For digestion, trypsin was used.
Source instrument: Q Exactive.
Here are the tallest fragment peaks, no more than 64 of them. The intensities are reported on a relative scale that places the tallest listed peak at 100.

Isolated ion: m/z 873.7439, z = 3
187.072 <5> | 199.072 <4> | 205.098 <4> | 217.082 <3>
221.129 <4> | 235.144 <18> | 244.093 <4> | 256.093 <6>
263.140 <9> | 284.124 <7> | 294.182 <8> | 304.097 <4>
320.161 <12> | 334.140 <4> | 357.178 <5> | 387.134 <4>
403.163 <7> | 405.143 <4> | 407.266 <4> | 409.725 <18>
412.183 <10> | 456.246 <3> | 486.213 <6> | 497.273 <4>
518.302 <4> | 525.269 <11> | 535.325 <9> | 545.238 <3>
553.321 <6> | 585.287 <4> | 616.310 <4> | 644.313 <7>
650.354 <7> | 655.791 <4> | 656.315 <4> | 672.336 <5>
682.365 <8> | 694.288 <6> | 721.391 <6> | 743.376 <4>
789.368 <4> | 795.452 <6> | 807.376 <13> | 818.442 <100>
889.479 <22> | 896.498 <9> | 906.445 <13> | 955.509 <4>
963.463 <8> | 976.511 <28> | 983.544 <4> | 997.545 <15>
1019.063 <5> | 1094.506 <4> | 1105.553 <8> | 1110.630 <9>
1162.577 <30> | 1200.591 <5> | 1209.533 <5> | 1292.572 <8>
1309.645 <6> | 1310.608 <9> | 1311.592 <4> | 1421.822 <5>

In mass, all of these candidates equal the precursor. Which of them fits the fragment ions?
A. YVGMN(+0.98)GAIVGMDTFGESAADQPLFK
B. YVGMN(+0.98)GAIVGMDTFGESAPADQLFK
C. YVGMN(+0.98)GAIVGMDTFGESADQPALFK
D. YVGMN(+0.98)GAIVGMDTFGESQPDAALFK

YVGMN(+0.98)GAIVGMDTFGESAPADQLFK, labeled B.

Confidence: 95%
Peak labels: y7 = 818.442, y11 = 1162.577, y9 = 976.511, y8 = 889.479, y7++ = 409.725, a2 = 235.144, b8 = 807.376, b9 = 906.445, b3 = 320.161, PADQL internal = 525.269, PADQ internal = 412.183, b2 = 263.140, y4 = 535.325, y10 = 1105.553, y2 = 294.182, b10 = 963.463, b13-H2O = 1292.572, VGMN(+0.98) internal = 403.163, PAD internal = 284.124, y5 = 650.354, b7 = 694.288, y6 = 721.391, y12 = 1309.645, GE internal = 187.072, PADQLF internal = 672.336, b12 = 1209.533, DQL internal = 357.178, GMN(+0.98) internal = 304.097, y3 = 407.266, FGE internal = 334.140, b8-H2O = 789.368, DQ internal = 244.093, GMDT internal = 405.143, y4-NH3 = 518.302, b11 = 1094.506, FG internal = 205.098, DT-H2O internal = 199.072, DT internal = 217.082